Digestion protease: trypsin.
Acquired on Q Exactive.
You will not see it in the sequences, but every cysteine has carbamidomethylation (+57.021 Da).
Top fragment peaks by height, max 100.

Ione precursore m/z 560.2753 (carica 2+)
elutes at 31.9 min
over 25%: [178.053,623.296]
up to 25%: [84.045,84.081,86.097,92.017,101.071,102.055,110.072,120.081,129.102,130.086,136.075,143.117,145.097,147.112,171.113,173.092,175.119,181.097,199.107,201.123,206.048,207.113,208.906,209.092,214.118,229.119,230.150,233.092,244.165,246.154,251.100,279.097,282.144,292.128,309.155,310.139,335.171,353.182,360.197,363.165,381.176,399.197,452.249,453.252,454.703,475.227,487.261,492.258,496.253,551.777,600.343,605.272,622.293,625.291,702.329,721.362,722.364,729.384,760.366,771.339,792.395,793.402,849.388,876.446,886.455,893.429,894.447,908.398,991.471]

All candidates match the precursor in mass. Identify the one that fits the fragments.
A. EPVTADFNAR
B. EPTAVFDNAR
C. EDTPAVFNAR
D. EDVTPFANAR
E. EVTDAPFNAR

Which one? B, EPTAVFDNAR. b and y ion matches: 5 for A, 7 for B, 4 for C, 4 for D and 5 for E.

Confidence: high, 99%
Marked peaks: 622.293 [y5], 310.139 [b3-H2O], 381.176 [b4-H2O], 721.362 [y6], 360.197 [y3], 475.227 [y4], 175.119 [y1], 209.092 [b2-H2O], 120.081 [immonium F], 102.055 [a1], 84.045 [immonium E-H2O], 199.107 [a2], 792.395 [y7], 605.272 [y5-NH3], 246.154 [y2]